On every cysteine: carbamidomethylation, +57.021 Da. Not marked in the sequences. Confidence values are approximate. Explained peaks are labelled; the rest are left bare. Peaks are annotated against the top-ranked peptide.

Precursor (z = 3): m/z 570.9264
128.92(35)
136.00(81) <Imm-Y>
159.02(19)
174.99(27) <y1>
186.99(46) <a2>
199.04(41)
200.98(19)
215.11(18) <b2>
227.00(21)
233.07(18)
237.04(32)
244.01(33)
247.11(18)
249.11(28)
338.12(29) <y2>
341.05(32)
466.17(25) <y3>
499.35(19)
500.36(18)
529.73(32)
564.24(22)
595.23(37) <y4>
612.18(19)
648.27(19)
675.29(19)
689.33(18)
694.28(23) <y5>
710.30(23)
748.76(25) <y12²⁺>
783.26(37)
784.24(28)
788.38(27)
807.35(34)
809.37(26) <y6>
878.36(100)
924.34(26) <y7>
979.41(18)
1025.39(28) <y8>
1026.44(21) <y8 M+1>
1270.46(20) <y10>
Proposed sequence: DVPENMTDDVEKYR
ID confidence: firm, 99%
Error: +0.4 ppm | Explained intensity: 37% | Backbone bonds with an ion: 10 of 13 | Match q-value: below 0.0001 | Source protein: Elongation factor G 2 (fusA2, Q10W80) | Location: 197-210 | Protein's organism: Trichodesmium erythraeum | Order not fixed by the main ion series: D1-V2, P3-E4, N5-M6

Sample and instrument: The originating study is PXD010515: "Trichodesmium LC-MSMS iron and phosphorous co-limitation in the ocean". The sample is from Trichodesmium erythraeum IMS101. The sample: strain: IMS101. The proteins were cleaved with trypsin. Instrument | Orbitrap Fusion. MS2 resolution: low (0.5 m/z tolerance).